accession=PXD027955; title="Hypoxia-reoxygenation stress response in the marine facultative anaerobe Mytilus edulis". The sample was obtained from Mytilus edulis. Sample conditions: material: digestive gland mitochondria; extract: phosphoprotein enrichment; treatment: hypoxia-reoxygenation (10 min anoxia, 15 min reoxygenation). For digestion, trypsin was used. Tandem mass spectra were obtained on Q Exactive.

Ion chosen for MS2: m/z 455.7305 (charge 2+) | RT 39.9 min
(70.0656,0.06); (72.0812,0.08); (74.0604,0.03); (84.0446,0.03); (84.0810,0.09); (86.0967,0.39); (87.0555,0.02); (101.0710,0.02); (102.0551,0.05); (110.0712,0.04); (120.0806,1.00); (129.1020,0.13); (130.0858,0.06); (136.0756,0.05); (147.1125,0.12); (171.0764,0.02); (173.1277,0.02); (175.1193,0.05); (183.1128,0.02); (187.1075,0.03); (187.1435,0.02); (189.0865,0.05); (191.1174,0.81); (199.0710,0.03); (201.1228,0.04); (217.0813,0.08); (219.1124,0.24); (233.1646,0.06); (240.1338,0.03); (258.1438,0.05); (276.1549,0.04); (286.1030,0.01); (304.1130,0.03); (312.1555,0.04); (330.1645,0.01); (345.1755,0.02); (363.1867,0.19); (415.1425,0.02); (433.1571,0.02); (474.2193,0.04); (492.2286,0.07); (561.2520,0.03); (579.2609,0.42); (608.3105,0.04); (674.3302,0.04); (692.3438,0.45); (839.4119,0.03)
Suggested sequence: AFLSESEK
Reliability: high, 99%
Other candidates: none
Calculated mass: 909.4444 Da | Precursor error: +2.3 ppm | Intensity explained: 89% | Backbone bonds with an ion: 7 of 7 | Stretches of unproven order: none
Explained peaks: 120.0806 (imm. F), 191.1174 (a(2)), 692.3438 (y(6)), 579.2609 (y(5)), 86.0967 (imm. L/I), 219.1124 (b(2)), 363.1867 (y(3)), 129.1020 (y(1)-18), 147.1125 (y(1)), 84.0810 (imm. K-17), 217.0813 (internal SE), 492.2286 (y(4)), 130.0858 (y(1)-17), 258.1438 (y(2)-18), 189.0865 (internal SE-28), 102.0551 (imm. E), 201.1228 (internal LS), 276.1549 (y(2)), 674.3302 (y(6)-18), 474.2193 (y(4)-18), 312.1555 (internal LSE-18), 84.0446 (imm. E-18), 199.0710 (internal SE-18), 561.2520 (y(5)-18), 839.4119 (y(7)), 304.1130 (internal SES), 433.1571 (internal SESE), 345.1755 (y(3)-18), 173.1277 (internal LS-28), 183.1128 (internal LS-18), 286.1030 (internal SES-18), 330.1645 (internal LSE)